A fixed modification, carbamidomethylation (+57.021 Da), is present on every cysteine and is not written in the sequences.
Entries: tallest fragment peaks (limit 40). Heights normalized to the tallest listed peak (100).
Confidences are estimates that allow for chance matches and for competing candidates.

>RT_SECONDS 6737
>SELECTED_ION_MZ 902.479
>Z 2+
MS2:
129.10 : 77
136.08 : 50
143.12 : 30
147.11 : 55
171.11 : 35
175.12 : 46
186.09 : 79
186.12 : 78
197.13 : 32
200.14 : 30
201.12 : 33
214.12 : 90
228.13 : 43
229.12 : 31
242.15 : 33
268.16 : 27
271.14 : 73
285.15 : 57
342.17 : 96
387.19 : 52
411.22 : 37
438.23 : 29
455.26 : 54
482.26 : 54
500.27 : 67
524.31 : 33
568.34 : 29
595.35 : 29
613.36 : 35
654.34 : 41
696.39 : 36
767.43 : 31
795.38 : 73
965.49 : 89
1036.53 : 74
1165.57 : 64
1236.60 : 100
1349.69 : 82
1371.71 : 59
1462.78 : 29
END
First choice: NVGAILAEAGLGYDDVVK
How sure: confident, 99%
Could also be: none in contention
Formula: C80H130N20O27 | Share of listed intensity explained: 61% | Bonds covered: 10 of 17
Explained peaks:
- y(1)-H2O, 129.10
- imm(Y), 136.08
- GL-CO internal, 143.12
- y(1), 147.11
- GL internal, 171.11
- a(2), 186.12
- b(2), 214.12
- VGA internal, 228.13
- GAI internal, 242.15
- b(3), 271.14
- b(4), 342.17
- b(5)-NH3, 438.23
- b(5), 455.26
- b(6), 568.34
- y(7), 795.38
- y(9), 965.49
- y(10), 1036.53
- y(11), 1165.57
- y(12), 1236.60
- y(13), 1349.69
- y(14), 1462.78

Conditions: The proteins were cleaved with trypsin. Fragmentation by HCD; spectra measured on Q Exactive Plus.